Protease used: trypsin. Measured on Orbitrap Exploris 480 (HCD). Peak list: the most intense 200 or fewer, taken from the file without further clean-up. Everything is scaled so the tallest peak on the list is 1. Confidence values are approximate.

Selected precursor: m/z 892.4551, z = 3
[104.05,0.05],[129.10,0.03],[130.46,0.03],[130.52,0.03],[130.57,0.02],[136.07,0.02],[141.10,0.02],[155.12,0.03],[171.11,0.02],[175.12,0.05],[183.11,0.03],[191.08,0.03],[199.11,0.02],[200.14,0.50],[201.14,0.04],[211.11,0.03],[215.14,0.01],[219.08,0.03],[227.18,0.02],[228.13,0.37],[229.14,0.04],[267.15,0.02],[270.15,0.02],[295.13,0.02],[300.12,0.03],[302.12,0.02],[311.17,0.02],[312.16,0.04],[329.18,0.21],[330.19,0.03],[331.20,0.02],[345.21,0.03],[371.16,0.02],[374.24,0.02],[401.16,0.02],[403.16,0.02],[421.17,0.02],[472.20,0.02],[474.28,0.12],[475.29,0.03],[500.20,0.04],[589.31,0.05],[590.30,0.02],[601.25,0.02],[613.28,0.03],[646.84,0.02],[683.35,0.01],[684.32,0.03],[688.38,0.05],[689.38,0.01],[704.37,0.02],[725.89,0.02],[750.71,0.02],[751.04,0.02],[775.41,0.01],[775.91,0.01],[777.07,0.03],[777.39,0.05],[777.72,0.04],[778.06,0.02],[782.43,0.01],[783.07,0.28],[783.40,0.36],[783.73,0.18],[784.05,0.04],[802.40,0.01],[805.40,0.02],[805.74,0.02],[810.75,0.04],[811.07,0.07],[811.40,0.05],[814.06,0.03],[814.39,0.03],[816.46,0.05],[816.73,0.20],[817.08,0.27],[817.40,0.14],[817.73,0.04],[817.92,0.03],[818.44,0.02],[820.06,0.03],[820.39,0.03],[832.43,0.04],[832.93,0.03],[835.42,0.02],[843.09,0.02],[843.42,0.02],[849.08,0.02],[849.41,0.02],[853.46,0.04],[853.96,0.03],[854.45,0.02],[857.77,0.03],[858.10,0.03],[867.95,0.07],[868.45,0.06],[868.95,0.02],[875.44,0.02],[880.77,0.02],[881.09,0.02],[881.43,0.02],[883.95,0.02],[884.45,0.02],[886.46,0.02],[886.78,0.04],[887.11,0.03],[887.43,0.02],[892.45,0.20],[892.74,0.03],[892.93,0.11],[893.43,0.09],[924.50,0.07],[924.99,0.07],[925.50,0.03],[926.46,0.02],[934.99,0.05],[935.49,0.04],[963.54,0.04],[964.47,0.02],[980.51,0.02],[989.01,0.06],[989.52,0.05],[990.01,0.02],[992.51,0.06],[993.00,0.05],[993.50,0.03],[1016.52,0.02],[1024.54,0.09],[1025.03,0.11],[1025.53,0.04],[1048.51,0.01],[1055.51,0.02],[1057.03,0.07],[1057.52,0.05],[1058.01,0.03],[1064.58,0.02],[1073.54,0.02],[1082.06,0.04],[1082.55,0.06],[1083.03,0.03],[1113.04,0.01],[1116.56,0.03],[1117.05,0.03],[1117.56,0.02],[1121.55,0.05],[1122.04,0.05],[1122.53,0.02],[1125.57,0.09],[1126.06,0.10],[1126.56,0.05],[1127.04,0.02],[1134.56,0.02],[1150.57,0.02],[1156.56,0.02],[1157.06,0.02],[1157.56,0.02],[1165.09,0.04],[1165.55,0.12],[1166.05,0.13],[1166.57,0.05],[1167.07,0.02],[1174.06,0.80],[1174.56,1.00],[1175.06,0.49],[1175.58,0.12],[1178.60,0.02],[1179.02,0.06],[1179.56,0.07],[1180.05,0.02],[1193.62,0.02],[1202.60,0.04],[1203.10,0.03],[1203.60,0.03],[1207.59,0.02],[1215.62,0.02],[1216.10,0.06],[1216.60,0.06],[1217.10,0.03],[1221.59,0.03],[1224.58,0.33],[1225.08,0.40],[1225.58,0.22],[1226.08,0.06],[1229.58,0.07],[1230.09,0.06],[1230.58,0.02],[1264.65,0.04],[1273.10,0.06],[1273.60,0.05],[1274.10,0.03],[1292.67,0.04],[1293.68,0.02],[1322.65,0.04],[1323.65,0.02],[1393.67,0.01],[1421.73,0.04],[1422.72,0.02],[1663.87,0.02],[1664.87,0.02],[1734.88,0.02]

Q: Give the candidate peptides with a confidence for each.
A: NITPSDAELANKENNTFKVDWIR (firm)

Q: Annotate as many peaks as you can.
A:
200.14 a2
228.13 b2
783.40 y20+++ M+1
783.07 y20+++
329.18 b3
892.45 precursor+++
783.73 y20+++ M+2
474.28 y3
1025.03 y17++ M+1
1126.06 y19++ M+1
1024.54 y17++
1125.57 y19++
867.95 y14++
924.50 y15++
924.99 y15++ M+1
989.01 y16++
1216.10 y21-NH3++
1216.60 y21-NH3++ M+1
868.45 y14++ M+1
589.31 y4
1126.56 y19++ M+2
175.12 y1
688.38 y5
989.52 y16++ M+1
500.20 internal-PSDAE
1025.53 y17++ M+2
832.43 y13++
1165.09 y20-H2O++
963.54 y7
1421.73 y11
1292.67 y10
201.14 a2 M+1
229.14 b2 M+1
886.78 precursor-NH3+++
312.16 b3-NH3
613.28 internal-PSDAEL
300.12 internal-PSD
1117.05 y19-H2O++ M+1
211.11 b2-NH3
832.93 y13++ M+1
887.11 precursor-NH3+++ M+1
330.19 b3 M+1
925.50 y15++ M+2
1116.56 y19-H2O++
1217.10 y21-NH3++ M+2
475.29 y3 M+1
1422.72 y11 M+1
886.46 precursor-H2O+++
1064.58 y8
1117.56 y19-H2O++ M+2
1293.68 y10 M+1
990.01 y16++ M+2
1215.62 y21-H2O++
1663.87 y13
371.16 internal-PSDA
1734.88 y14
868.95 y14++ M+2
1073.54 y18-NH3++
646.84 y10++
311.17 b3-H2O
1664.87 y13 M+1
775.41 y12++
689.38 y5 M+1